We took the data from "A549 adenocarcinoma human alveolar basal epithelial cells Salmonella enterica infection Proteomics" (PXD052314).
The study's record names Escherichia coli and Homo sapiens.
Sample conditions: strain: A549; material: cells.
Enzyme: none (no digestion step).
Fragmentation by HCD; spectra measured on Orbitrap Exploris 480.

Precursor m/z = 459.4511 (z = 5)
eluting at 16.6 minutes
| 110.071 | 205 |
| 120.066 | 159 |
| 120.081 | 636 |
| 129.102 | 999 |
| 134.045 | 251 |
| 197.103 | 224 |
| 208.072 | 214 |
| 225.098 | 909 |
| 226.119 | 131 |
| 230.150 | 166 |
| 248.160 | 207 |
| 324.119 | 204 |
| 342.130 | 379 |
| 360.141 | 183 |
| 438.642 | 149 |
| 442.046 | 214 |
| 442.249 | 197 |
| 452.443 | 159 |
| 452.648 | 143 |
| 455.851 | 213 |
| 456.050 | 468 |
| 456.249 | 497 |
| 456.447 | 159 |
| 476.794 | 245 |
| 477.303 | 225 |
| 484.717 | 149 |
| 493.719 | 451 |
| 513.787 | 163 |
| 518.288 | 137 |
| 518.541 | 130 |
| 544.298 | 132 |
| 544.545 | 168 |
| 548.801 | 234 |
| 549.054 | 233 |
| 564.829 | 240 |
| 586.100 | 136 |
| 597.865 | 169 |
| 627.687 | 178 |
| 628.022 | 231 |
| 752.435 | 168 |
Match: SHSTQSRDSINKAKYLTKKT
Assignment confidence: 0.90
Could also be: none close
Mods: none
Share of listed intensity explained: 50%
Cleavages seen: 9 of 19
Residues the ladder does not order: S3-T4, Q5-S9, N11-K12, A13-L16, T17-K18
Peak assignments: y(1) = 120.07, y(2) = 248.16, y(4) = 477.30, y(8) 2+ = 476.79, y(10) 2+ = 597.87, y(16) 3+ = 627.69, y(19) 5+ = 442.05, b(2) = 225.10, b(9) 2+ = 493.72, y(2)-H2O = 230.15, b(9)-H2O 2+ = 484.72, a(2) = 197.10, parent-H2O 5+ = 455.85, parent-NH3 5+ = 456.05, imm H = 110.07, y(19) 5+ iso1 = 442.25, parent-NH3 5+ iso1 = 456.25, parent-NH3 5+ iso2 = 456.45, y(16) 3+ iso1 = 628.02